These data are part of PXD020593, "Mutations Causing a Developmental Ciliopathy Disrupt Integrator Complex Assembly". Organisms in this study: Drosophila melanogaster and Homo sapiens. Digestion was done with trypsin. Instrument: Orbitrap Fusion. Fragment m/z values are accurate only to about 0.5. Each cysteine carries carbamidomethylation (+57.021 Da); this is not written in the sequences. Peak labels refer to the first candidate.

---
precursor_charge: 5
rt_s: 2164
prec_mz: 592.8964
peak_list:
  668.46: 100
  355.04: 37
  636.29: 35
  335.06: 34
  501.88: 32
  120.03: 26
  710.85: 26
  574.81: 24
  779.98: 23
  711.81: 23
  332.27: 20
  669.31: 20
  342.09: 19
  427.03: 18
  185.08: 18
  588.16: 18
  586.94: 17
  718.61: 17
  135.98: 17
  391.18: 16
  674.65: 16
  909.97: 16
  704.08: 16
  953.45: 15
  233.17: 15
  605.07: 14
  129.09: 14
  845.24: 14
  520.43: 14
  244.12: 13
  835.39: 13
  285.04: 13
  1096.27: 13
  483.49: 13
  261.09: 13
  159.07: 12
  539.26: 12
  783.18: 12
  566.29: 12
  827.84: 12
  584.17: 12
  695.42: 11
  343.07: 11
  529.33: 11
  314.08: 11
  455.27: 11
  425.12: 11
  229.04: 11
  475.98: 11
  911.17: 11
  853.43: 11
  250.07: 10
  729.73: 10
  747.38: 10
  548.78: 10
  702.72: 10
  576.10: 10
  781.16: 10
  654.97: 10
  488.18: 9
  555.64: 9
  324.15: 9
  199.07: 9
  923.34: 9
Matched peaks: imm(F) (120.03), imm(Y) (135.98), imm(W) (159.07), a2 (250.07), y2 (335.06), b3 (391.18), y6²⁺ (427.03), b4 (488.18), y8²⁺ (548.78), y4 (586.94), y16³⁺ (668.46), y12²⁺ (779.98), b7 (845.24), y14²⁺ or y7 (909.97), y15²⁺ (953.45), y8 (1096.27)
Possible sequences:
1. NYLPEDLLPSFLHLVIWGHEHDCR	high
Modified residues: only the fixed ones; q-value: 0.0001; Protein match: Double-strand break repair protein (mre11, Q9XYZ4); Taxon: Drosophila melanogaster; Observed mass: 2959.446 Da; Residues the ladder does not order: N1-L3, E5-L7, S10-L12, H13-I16, W17-G18, H19-E20, H21-D22, C23-R24